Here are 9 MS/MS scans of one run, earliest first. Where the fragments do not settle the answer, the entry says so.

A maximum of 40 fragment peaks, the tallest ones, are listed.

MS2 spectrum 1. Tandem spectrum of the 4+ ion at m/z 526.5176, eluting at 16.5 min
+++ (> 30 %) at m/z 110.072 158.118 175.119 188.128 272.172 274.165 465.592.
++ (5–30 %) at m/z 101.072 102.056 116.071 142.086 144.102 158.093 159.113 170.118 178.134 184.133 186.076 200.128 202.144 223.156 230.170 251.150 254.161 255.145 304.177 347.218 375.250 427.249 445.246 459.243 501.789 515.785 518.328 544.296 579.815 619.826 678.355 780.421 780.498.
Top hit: [TMT6plex]-QK[Succinyl]GHHIGAQSVEDDPR
Probability correct: 35%
Annotated peaks: y2 (272.172), Imm-H (110.072), y1 (175.119), b5 2+ (459.243), b7 2+ (544.296), b4 (780.421), cleaved tag (230.170), b8 2+ (579.815), b6 2+ (515.785), y1-NH3 (158.093), Imm-E (102.056), y2-H2O (254.161), y2-NH3 (255.145), Imm-Q (101.072), b10-H2O 2+ (678.355)

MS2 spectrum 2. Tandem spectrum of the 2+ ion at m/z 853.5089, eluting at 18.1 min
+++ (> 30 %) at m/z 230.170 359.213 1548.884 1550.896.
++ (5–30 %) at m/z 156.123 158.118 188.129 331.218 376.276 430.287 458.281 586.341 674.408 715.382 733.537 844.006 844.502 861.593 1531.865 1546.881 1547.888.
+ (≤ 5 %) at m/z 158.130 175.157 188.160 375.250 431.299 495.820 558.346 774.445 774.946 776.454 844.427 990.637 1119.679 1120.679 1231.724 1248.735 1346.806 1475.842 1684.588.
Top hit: [TMT6plex]-EVQEEQK[TMT6plex]K[TMT6plex] selected as M+1
Probability correct: 99%
Modifications: a TMT 6/10/11-plex tag on the N-terminus, a TMT 6/10/11-plex tag on K7 and a TMT 6/10/11-plex tag on K8; Elemental formula: C66[13C]12H132N15[15N]3O23; Backbone bonds with an ion: 7 of 7; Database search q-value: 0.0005; Organism: Mus musculus
Annotated peaks: cleaved tag (230.170), b1 (359.213), a1 (331.218), y1 (376.276), b2 (458.281), parent-NH3 2+ (844.502), b3 (586.341), y3 (861.593), y2 (733.537), b4 (715.382), parent-H2O 2+ (844.006), a2 (430.287), y5 iso1 (1120.679), y7 (1346.806), b5 (844.427), y4 (990.637), y5 (1119.679), y4 2+ (495.820), a3 (558.346)

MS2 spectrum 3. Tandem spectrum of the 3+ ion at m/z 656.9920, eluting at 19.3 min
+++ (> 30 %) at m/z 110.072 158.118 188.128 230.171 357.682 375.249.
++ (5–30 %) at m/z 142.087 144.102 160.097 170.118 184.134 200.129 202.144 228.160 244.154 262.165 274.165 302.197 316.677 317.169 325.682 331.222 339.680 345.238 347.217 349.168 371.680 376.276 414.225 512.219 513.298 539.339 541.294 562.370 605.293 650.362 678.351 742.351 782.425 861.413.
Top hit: [TMT6plex]-NM[Oxidation]NHIQ[Deamidated]SDNEYK[TMT6plex] selected as M+1
Probability correct: 35%
Annotated peaks: Imm-H (110.072), cleaved tag (230.171), b3-CH4SO (541.294), y1 (376.276), y2 (539.339), b4 2+ (371.680), b4-CH4SO (678.351), b3 (605.293), y4 (782.425), b4 (742.351)

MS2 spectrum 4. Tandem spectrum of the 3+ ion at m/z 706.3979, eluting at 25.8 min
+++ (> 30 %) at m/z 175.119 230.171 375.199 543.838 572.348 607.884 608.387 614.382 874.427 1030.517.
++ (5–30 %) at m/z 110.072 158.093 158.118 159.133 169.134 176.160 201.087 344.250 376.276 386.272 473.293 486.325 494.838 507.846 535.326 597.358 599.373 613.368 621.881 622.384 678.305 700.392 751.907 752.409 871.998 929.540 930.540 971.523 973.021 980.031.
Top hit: [TMT6plex]-RLDK[TMT6plex]DGVPVSSEAER selected as M+1
Probability correct: 99%
Modifications: a TMT 6/10/11-plex tag on the N-terminus and a TMT 6/10/11-plex tag on K4; Elemental formula: C84[13C]8H156N24[15N]2O30; Backbone bonds with an ion: 9 of 14; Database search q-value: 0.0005; Organism: Mus musculus
Annotated peaks: b5 2+ (543.838), y1 (175.119), cleaved tag (230.171), y10 (1030.517), b3 (614.382), y3 (375.199), y8 (874.427), b6 2+ (572.348), b5-NH3 2+ (535.326), y6 (678.305), b7 2+ iso1 (622.384), parent-NH3 3+ (700.392), b7 2+ (621.881), b3-NH3 (597.358), y1-NH3 (158.093), b1 (386.272), b7-NH3 2+ (613.368), y12 2+ iso1 (752.409), y12 2+ (751.907), b4 2+ (486.325), int DK[TMT6plex] (473.293), int EA (201.087)

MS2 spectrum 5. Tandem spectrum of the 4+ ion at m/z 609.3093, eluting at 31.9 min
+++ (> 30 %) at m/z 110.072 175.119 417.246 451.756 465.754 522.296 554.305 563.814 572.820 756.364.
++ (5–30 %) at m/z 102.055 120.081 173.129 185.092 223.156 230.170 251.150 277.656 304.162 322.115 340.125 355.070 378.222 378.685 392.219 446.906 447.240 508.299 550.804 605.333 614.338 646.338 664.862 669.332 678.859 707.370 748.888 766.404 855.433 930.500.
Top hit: [TMT6plex]-REGPNFITM[Oxidation]EGTVSDHIER selected as M+1
Probability correct: 99%
Modifications: a TMT 6/10/11-plex tag on the N-terminus and oxidation on M9; Elemental formula: C100[13C]4H166N29[15N]O35S; Backbone bonds with an ion: 12 of 18; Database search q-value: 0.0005; Organism: Mus musculus
Annotated peaks: y4 (554.305), b6 2+ (465.754), y1 (175.119), b8-H2O 2+ (563.814), y6 (756.364), Imm-H (110.072), b8 2+ (572.820), b7 2+ (522.296), y3 (417.246), y4 2+ (277.656), b5 2+ (392.219), y2 (304.162), Imm-F (120.081), cleaved tag (230.170), Imm-E (102.055), int SDH (340.125), y7 (855.433), b9 2+ (646.338), y5 (669.332), int HI (251.150), int HI-CO (223.156), int SDH-H2O (322.115), y6 2+ (378.685), b6 (930.500), b5-NH3 (766.404)

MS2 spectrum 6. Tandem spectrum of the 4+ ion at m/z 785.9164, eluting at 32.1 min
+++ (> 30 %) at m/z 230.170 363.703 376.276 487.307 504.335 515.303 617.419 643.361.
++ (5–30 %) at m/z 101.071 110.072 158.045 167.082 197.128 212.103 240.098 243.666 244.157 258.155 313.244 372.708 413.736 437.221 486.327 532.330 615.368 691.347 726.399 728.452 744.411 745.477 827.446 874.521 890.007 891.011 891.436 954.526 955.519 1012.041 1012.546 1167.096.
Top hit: [TMT6plex]-GK[Succinyl]QTM[Oxidation]QVDEHARPQTTLEQLQK[TMT6plex]
Probability correct: 90%
Modifications: a TMT 6/10/11-plex tag on the N-terminus, succinylation on K2, oxidation on M5 and a TMT 6/10/11-plex tag on K22; Elemental formula: C127[13C]8H224N36[15N]2O45S; Backbone bonds with an ion: 11 of 21; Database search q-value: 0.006; Organism: Mus musculus
Annotated peaks: y2 (504.335), cleaved tag (230.170), y1 (376.276), b2 (515.303), a2 (487.307), y3 (617.419), b3 (643.361), b4-H2O 2+ (363.703), Imm-Q (101.071), y4 (745.477), b4 (744.411), y15 2+ iso1 (1012.546), y2-H2O (486.327), Imm-H (110.072), b4 2+ (372.708), y4-NH3 (728.452), b4-H2O (726.399), y15 2+ (1012.041), a3 (615.368), y5 (874.521), b5-H2O 2+ (437.221), y14 2+ (954.526), b5-CH4SO (827.446), b2 2+ (258.155), y13 2+ (890.007), y2-NH3 2+ (244.157)

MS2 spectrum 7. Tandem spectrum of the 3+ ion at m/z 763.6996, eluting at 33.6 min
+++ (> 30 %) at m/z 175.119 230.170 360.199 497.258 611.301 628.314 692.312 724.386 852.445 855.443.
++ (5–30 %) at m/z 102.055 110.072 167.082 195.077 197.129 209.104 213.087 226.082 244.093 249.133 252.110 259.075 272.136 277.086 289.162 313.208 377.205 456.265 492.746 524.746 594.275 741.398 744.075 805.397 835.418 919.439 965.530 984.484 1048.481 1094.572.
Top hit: [TMT6plex]-M[Oxidation]E[Methyl]GDLNEMEIQLNHSNR
Probability correct: 30%
Runners-up: [TMT6plex]-M[Oxidation]EGD[Methyl]LNEMEIQLNHSNR (5%)
Annotated peaks (best match): b4-CH4SO (628.314), b4 (692.312), cleaved tag (230.170), b6-CH4SO (855.443), y1 (175.119), b5 (805.397), Imm-H (110.072), b7-CH4SO (984.484), b6 (919.439), b5-CH4SO (741.398), b1 (377.205), y2 (289.162), Imm-E (102.055), y2-NH3 (272.136), b7 (1048.481), b2-CH4SO (456.265)

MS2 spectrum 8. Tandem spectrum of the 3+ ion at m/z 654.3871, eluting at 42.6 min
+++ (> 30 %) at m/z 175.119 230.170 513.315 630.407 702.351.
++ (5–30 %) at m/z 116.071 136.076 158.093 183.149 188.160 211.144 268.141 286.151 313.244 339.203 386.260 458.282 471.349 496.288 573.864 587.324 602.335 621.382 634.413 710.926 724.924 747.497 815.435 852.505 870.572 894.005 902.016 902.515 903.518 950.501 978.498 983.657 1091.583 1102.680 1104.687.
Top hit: [TMT6plex]-K[Succinyl]EDLYLK[TMT6plex]PIQR
Probability correct: 90%
Modifications: a TMT 6/10/11-plex tag on the N-terminus, succinylation on K1 and a TMT 6/10/11-plex tag on K7; Elemental formula: C84[13C]8H151N19[15N]2O25; Backbone bonds with an ion: 8 of 10; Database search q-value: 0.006; Organism: Mus musculus
Annotated peaks: cleaved tag (230.170), b3 (702.351), y1 (175.119), y4 (513.315), y8 2+ (630.407), Imm-Y (136.076), b1 (458.282), b4 (815.435), b7 2+ (724.924), b5 (978.498), y4-NH3 (496.288), b2 (587.324), y2-NH3 (286.151), int PI-CO (183.149), y6 (983.657), y7 2+ (573.864), y5 (870.572), int LK[TMT6plex] (471.349), int PIQ (339.203), y1-NH3 (158.093), int PI (211.144), int LYLK[TMT6plex] (747.497), a5 (950.501), b6 (1091.583), int YLK[TMT6plex] (634.413)

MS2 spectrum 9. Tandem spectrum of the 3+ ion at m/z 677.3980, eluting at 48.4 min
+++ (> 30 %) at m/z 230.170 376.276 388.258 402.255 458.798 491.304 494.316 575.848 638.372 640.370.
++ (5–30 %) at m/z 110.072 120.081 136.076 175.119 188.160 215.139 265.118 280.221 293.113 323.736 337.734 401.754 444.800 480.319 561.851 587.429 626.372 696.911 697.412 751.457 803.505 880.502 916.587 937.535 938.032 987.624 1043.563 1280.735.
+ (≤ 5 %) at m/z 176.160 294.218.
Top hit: [TMT6plex]-K[TMT6plex]SELAYEIFDK[TMT6plex]
Probability correct: 99%
Modifications: a TMT 6/10/11-plex tag on the N-terminus, a TMT 6/10/11-plex tag on K1 and a TMT 6/10/11-plex tag on K11; Elemental formula: C86[13C]12H155N16[15N]3O26; Backbone bonds with an ion: 10 of 10; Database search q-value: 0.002; Organism: Mus musculus
Annotated peaks: y1 (376.276), b3 2+ (402.255), cleaved tag (230.170), b5 2+ (494.316), b4 2+ (458.798), b7 2+ (640.370), y3 (638.372), b6 2+ (575.848), y2 (491.304), Imm-Y (136.076), Imm-F (120.081), y4 (751.457), b5 (987.624), b3 (803.505), b2 2+ (337.734), b8 2+ iso1 (697.412), y5 (880.502), b4 (916.587), int YE (293.113), b1 (587.429), b8 2+ (696.911), int YE-CO (265.118), y6 (1043.563), b1 2+ (294.218)

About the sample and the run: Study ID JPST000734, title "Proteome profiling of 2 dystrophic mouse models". Sample organism: Mus musculus. Experimental condition: strain: C57BL/6 background; material: tibialis anterior muscle; health: mixed: healthy and Duchenne muscular dystrophy models; time: 16 weeks of age; multiplexed genotypes: wild type, mdx, mdx52 (3 mice each); fraction: IEF fraction 67. The sample was digested using trypsin. For these measurements the instrument was Q Exactive and fragmentation was done by HCD.